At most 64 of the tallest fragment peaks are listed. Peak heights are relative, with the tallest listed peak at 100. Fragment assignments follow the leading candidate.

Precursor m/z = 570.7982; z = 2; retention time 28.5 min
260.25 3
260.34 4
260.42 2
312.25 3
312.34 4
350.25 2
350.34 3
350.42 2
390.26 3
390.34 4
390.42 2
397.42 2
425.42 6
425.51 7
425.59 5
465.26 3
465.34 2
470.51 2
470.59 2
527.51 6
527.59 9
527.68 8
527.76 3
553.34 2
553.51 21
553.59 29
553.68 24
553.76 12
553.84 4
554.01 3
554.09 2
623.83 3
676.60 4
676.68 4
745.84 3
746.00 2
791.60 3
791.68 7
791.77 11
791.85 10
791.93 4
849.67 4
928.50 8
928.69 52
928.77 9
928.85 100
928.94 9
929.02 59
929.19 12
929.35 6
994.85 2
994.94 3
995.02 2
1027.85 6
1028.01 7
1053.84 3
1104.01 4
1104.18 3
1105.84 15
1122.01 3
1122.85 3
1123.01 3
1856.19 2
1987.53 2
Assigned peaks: y(6) at 676.68; y(7) +D at 791.77; y(8) +H at 928.85; y(9) +V at 1027.85; b(3) +IVH at 350.34; b(9) at 994.94
Potential peptides:
- IVHDGETIEK (confidence 55%)
Measured neutral mass: 1139.582 Da

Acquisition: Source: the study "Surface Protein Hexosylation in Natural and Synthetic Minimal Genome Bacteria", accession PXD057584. The study covers Mycoplasmoides genitalium G37 and Mycoplasma mycoides subsp. capri str. GM12. Sample conditions: strain: JCVI-Syn3A; material: membrane-enriched cell fraction; genotype: synthetic minimal genome; medium: SP4 medium with 3 mg/mL maltose; time: stationary phase; extract: trypsin/Lys-C digest, C18 cleanup. The peptides come from proteins digested with trypsin. Mass spectrometer used: LTQ Orbitrap Velos Pro. Low-resolution MS/MS; allow 0.5 m/z on fragment masses.